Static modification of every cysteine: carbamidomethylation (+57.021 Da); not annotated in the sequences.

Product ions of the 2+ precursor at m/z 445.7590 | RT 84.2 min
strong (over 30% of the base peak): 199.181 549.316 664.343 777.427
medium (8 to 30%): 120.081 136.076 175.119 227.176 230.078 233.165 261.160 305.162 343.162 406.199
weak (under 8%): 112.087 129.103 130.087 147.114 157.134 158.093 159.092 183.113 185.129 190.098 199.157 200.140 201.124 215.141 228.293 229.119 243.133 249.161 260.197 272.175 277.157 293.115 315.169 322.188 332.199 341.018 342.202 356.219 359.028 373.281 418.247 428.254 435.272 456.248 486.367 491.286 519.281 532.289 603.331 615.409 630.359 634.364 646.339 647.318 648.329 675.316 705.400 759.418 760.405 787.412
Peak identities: [(175.119, "y1 +R"), (322.188, "y2 +F"), (435.272, "y3 +I"), (549.316, "y4 +N"), (664.343, "y5 +D"), (777.427, "y6 +L"), (227.176, "b2 +IL"), (342.202, "b3 +D"), (456.248, "b4 +N"), (158.093, "y1-NH3"), (305.162, "y2-NH3"), (418.247, "y3-NH3"), (532.289, "y4-NH3"), (646.339, "y5-H2O"), (647.318, "y5-NH3"), (759.418, "y6-H2O"), (760.405, "y6-NH3"), (199.181, "a2"), (428.254, "a4"), (201.124, "int. LD-CO"), (229.119, "int. LD"), (230.078, "int. DN"), (233.165, "int. IF-CO"), (261.160, "int. IF"), (343.162, "int. LDN"), (112.087, "Imm-R-NH3"), (120.081, "Imm-F")]
Suggested sequence: ILDNIFR
Confidence in the match: high
Modifications: none
Chemical formula: C41H67N11O11
Calculated monoisotopic mass: 889.5022 Da
Explained intensity: 78%
Backbone bonds with an ion: 6 of 6
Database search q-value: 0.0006
Precursor neutral mass: 889.503 Da
Residues whose order the peaks leave open: none

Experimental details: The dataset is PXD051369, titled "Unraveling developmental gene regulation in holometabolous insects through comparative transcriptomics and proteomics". The material is from Bombyx mori. Recorded for this sample: material: whole animal; time: pupa, day 3 post-pupation; stage: pupa. Proteins were cut into peptides with trypsin. Setup: Orbitrap Exploris 480, HCD.